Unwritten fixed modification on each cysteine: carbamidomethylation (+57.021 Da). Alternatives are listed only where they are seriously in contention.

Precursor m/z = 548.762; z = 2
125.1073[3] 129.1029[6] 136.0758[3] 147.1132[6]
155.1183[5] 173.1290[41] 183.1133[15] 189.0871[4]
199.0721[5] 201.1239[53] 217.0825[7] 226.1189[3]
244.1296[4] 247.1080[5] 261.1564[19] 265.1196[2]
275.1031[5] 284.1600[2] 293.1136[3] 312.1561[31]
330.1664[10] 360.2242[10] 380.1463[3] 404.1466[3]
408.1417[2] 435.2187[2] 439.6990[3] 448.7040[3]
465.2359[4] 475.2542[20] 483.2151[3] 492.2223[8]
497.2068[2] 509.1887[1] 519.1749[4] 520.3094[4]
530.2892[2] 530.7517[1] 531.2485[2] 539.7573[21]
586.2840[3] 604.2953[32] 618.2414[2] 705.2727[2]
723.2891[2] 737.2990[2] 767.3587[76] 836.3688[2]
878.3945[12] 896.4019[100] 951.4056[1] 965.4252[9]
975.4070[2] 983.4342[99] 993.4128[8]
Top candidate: LSEYQ(deam)DVNK - 0.99
PTMs: deamidation on Q5
Calculated mass: 1095.5084 Da
Intensity explained: 91%
Backbone bonds with an ion: 8 of 8
Source protein: Rho GTPase-activating protein 44 (ARHGAP44, Q17R89)
Protein positions: 388-396
Organism: Homo sapiens
Observed mass: 1095.509 Da
Order not shown by the fragments: none
Peak assignments:
- 896.4019: y7
- 983.4342: y8
- 767.3587: y6
- 201.1239: b2
- 173.1290: a2
- 604.2953: y5
- 312.1561: b3-H2O
- 539.7573: parent-H2O++
- 475.2542: y4
- 261.1564: y2
- 183.1133: b2-H2O
- 878.3945: y7-H2O
- 330.1664: b3
- 360.2242: y3
- 965.4252: y8-H2O
- 492.2223: y8++
- 217.0825: internal-SE
- 147.1132: y1
- 129.1029: y1-H2O
- 199.0721: internal-SE-H2O
- 275.1031: internal-EY-H2O
- 244.1296: y2-NH3
- 189.0871: internal-SE-CO
- 483.2151: y8-H2O++
- 380.1463: internal-SEY
- 586.2840: y5-H2O
- 293.1136: internal-EY
- 448.7040: y7++
- 136.0758: Y immonium
- 439.6990: y7-H2O++
- 265.1196: internal-EY-CO
- 737.2990: b6
- 408.1417: internal-YQ(deam)D
- 836.3688: b7
- 509.1887: internal-SEYQ(deam)

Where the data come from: Species sampled: Homo sapiens. The proteins underwent trypsin digestion. The data were collected using HCD fragmentation.